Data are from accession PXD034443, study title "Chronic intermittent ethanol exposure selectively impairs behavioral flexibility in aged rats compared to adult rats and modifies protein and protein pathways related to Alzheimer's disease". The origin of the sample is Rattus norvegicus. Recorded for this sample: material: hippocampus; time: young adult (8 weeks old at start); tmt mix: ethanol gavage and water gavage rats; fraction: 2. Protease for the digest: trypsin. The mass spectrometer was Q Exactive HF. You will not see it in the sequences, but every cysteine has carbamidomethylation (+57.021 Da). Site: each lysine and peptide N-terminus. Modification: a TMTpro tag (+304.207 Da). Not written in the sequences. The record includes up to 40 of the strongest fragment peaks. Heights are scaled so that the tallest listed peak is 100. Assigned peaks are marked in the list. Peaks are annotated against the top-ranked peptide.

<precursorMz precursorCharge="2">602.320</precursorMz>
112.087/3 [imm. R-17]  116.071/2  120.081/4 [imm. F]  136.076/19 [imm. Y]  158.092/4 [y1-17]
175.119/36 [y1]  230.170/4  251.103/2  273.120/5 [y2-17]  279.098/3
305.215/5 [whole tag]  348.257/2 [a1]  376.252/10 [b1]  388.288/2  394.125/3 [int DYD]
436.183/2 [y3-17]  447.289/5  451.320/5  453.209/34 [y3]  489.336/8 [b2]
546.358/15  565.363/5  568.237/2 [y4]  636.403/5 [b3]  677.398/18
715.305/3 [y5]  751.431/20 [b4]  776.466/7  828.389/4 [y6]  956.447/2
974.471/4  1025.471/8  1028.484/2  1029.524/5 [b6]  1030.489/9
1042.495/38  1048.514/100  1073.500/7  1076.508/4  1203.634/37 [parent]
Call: ALFDYDR (0.99)
Mods: only the fixed ones | Formula: C49[13C]7H83N11[15N]2O16 | Bond coverage: 5 of 6 | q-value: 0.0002 | Protein match: Disks large homolog 3 (Dlg3, Q62936) | Taxon: Rattus norvegicus